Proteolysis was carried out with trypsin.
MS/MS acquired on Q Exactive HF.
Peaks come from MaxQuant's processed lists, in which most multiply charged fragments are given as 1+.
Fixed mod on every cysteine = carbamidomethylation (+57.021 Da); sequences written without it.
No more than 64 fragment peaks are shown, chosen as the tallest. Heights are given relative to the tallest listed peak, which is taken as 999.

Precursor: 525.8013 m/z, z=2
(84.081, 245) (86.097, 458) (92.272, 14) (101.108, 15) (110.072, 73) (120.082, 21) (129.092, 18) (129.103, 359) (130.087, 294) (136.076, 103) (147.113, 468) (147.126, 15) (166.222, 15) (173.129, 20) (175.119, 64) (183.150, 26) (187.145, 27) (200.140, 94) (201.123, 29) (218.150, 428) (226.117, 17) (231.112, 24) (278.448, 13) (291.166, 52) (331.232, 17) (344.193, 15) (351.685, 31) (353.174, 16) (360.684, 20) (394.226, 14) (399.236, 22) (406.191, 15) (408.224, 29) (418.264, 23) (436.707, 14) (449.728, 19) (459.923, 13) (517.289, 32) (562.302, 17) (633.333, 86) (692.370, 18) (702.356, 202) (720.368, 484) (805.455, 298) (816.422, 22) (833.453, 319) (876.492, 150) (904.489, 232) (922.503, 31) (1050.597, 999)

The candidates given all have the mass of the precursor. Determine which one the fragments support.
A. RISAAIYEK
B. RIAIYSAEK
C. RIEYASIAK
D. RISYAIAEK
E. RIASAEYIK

C, sequence RIEYASIAK. Ion matches (b and y): 2 for A, 2 for B, 11 for C, 2 for D and 2 for E.

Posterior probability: 0.99
Ions assigned: 147.113 y1; 218.150 y2; 331.232 y3; 418.264 y4; 399.236 b3; 562.302 b4; 633.333 b5; 720.368 b6; 360.684 b6++; 833.453 b7; 904.489 b8; 129.103 y1-H2O; 130.087 y1-NH3; 200.140 y2-H2O; 201.123 y2-NH3; 876.492 y8-H2O; 702.356 b6-H2O; 351.685 b6-H2O++; 816.422 b7-NH3; 408.224 b7-H2O++; 692.370 a6; 805.455 a7; 517.289 prec-NH3++; 1050.597 prec; 84.081 immonium K-NH3; 86.097 immonium L/I; 101.108 immonium K; 136.076 immonium Y